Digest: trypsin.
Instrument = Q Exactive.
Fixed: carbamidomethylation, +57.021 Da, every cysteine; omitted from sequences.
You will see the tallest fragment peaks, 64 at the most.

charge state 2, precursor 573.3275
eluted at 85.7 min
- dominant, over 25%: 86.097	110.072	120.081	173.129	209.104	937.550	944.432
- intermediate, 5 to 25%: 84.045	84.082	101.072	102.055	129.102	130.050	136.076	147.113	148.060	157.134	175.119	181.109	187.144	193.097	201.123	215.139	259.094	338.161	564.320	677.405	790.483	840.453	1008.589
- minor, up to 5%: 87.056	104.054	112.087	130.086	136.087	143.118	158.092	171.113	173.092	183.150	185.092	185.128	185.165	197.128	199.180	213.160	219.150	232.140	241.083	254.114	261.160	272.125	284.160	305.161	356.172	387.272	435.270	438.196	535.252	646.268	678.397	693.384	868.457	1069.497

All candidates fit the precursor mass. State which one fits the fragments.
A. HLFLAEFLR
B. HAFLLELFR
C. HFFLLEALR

The peptide is HAFLLELFR (B). Per candidate, the matched b and y ions number 4 for A, 9 for B and 2 for C.

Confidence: 99%
Labelled peaks: 175.119 -> y1, 435.270 -> y3, 564.320 -> y4, 677.405 -> y5, 790.483 -> y6, 937.550 -> y7, 1008.589 -> y8, 209.104 -> b2, 356.172 -> b3, 158.092 -> y1-NH3, 305.161 -> y2-NH3, 338.161 -> b3-H2O, 181.109 -> a2, 261.160 -> int FL, 84.045 -> Imm-E-H2O, 86.097 -> Imm-L/I, 102.055 -> Imm-E, 110.072 -> Imm-H, 112.087 -> Imm-R-NH3, 120.081 -> Imm-F